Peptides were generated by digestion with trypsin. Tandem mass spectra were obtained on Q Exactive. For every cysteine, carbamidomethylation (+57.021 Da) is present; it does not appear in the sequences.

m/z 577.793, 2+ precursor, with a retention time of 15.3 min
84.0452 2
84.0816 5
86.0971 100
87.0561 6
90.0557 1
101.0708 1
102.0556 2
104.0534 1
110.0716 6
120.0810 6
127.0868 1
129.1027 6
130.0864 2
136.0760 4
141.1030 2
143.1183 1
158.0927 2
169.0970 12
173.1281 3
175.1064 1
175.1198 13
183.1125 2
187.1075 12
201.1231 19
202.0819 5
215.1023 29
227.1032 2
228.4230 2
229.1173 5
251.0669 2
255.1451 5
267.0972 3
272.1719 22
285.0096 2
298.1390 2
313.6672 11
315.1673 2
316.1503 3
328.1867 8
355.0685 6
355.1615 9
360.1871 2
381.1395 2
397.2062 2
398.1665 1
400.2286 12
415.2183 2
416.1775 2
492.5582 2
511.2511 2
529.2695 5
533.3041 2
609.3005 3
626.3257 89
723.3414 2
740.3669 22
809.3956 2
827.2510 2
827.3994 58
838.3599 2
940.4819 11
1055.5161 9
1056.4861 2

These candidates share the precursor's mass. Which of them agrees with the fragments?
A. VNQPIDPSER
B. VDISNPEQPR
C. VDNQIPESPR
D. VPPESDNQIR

VDISNPEQPR, labeled B. Matched b and y ions per candidate: 2 for A, 12 for B, 5 for C and 2 for D.

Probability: 0.99
Ions assigned: y1 = 175.12, y2 = 272.17, y3 = 400.23, y5++ = 313.67, y6 = 740.37, y7 = 827.40, y8 = 940.48, y9 = 1055.52, b2 = 215.10, b3 = 328.19, b4 = 415.22, b5 = 529.27, y1-NH3 = 158.09, y2-NH3 = 255.15, y5-NH3 = 609.30, y6-NH3 = 723.34, y7-H2O = 809.40, b4-H2O = 397.21, b5-H2O = 511.25, a2 = 187.11, IS-CO internal = 173.13, IS-H2O internal = 183.11, IS internal = 201.12, SN internal = 202.08, PE internal = 227.10, DI internal = 229.12, DIS-H2O internal = 298.14, ISN internal = 315.17, DIS internal = 316.15, PEQ internal = 355.16, imm(E-H2O) = 84.05, imm(L/I) = 86.10, imm(N) = 87.06, imm(Q) = 101.07, imm(E) = 102.06